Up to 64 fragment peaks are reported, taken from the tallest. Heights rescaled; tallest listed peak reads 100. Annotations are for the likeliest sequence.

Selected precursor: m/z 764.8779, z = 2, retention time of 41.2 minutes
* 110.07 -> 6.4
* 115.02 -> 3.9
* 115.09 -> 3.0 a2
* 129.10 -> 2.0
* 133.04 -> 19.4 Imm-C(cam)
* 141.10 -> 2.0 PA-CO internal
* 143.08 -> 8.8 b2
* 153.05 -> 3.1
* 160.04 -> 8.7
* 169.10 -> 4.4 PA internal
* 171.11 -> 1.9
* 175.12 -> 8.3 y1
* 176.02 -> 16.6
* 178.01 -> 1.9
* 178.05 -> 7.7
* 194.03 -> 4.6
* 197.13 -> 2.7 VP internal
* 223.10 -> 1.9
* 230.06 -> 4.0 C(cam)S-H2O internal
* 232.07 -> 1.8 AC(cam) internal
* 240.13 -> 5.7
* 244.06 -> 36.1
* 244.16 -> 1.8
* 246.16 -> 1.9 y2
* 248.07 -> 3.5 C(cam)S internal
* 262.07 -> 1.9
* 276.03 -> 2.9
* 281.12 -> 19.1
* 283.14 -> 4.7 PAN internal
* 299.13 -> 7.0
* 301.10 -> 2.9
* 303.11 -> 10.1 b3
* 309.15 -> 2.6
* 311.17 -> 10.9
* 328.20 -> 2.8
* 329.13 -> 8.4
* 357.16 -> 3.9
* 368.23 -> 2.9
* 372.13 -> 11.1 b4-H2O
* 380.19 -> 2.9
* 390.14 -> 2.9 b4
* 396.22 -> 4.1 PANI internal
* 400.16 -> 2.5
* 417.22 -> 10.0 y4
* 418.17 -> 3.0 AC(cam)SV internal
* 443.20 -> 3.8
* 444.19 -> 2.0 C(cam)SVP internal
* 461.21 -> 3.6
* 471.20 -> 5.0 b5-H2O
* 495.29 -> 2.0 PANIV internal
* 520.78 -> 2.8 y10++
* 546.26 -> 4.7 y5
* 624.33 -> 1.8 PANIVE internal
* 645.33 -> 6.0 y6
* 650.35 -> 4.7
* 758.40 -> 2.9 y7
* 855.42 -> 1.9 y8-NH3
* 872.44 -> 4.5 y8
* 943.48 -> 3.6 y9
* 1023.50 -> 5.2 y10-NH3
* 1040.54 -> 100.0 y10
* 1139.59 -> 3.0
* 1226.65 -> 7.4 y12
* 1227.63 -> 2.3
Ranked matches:
  AAC(cam)SVPANIVEGNAR	99%
Formula: C62H105N21O22S; Calculated monoisotopic mass: 1527.7464 Da; Precursor error: -3.4 ppm; Matched intensity: 57%; Bonds covered: 12 of 14; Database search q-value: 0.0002; Protein match: Ribosomal protein S23 (NITMOv2_3481, A0A0K2GFZ1); Protein's organism: Nitrospira moscoviensis; Residues the ladder does not order: G12-N13

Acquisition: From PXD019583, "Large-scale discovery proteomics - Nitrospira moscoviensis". The material is from Nitrospira moscoviensis. Recorded for this sample: run type: fraction series; strain: M-1; genome: NZ_CP011801.1; material: cells; medium: NOB mineral salts medium with nitrite; setting: membrane bioreactor, steady state; extract: soluble protein fraction, high pH reversed-phase fractionated; fraction: high pH fraction 3. Digest: trypsin. The mass spectrometer was Q Exactive.